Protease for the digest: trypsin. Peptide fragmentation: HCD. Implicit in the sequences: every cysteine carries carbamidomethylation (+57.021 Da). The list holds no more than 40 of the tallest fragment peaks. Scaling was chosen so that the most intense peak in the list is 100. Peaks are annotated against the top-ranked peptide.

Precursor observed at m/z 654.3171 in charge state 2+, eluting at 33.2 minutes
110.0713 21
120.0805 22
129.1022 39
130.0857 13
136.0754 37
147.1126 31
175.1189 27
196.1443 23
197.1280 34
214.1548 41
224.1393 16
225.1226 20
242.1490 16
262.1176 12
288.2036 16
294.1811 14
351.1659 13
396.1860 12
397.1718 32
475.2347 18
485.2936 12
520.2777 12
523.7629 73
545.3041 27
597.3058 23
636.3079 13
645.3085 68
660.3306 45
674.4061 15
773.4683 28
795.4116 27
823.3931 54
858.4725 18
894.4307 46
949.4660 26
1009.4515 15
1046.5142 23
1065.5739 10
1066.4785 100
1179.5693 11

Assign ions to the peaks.
175.12: y1 +R
288.20: y2 +I
545.30: y4 +QE
660.33: y5 +D
823.39: y6 +Y
894.43: y7 +A
1009.45: y8 +D
1066.48: y9 +G
1179.57: y10 +L
242.15: b2 +QL
224.14: b2-H2O
225.12: b2-NH3
396.19: b4-H2O
397.17: b4-NH3
214.15: a2
645.31: parent-H2O++
136.08: imm Y

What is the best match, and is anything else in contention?
QLGDAYDQEIR 99%